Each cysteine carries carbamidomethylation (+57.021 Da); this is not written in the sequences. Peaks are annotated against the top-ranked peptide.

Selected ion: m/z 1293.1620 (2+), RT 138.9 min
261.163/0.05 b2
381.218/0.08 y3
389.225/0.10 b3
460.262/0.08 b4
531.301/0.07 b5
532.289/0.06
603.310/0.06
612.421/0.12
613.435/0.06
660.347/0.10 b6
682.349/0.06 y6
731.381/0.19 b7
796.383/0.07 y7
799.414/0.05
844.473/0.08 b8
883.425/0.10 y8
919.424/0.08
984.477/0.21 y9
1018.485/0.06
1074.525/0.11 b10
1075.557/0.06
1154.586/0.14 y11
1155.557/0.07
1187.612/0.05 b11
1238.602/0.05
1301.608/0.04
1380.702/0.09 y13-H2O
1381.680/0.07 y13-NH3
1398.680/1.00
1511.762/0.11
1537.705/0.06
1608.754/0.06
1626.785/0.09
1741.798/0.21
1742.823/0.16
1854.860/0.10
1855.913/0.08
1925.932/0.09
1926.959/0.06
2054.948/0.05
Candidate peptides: {"FLQAAEAIDDIPFGITSNSDVFSK": "99%"}
PTMs: none
Chemical formula: C117H177N27O39
Monoisotopic mass: 2584.2697 Da
Explained intensity: 37%
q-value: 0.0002
Organism: Homo sapiens
Measured neutral mass: 2584.309 Da
Order not shown by the fragments: F1-L2, P12-F13, G14-I15, S19-V21, F22-K24

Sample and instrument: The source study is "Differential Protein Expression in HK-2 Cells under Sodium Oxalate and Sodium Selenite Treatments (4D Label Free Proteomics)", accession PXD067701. The sample derives from Homo sapiens. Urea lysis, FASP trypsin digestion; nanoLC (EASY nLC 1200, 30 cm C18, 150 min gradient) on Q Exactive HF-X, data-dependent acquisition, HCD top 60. Sample conditions: strain: HK-2; material: cells; treatment: sodium oxalate. Digestion: trypsin. Spectra were acquired by HCD fragmentation.